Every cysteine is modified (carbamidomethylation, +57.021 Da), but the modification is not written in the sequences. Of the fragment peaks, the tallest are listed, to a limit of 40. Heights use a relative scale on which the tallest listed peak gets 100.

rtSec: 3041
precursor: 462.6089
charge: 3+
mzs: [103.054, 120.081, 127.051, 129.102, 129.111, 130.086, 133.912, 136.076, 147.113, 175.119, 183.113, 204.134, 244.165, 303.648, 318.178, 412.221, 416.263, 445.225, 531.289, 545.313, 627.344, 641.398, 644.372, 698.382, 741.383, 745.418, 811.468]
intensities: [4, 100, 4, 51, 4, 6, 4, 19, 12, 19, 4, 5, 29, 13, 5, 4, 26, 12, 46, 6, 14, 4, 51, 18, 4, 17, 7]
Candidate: VKVSNLTLDQLR [very likely]
PTMs: none | Molecular formula: C60H108N18O19 | Calculated mass: 1384.8038 Da | Cleavages seen: 5 of 11 | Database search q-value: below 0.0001 | Protein's organism: Streptococcus mutans | Neutral mass: 1384.805 Da | Residues the ladder does not order: V1-L6, Q10-L11
What each peak is: 175.119 = y1, 416.263 = y3, 531.289 = y4, 627.344 = y5-NH3, 641.398 = b6, 644.372 = y5, 745.418 = y6

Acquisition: This sample is of Streptococcus mutans serotype C origin. Sample details: material: cytoplasmic membrane; medium: Terleckyj defined medium; genotype: srtA deletion. Peptides were generated by digestion with trypsin. The measurements were made on Q Exactive HF.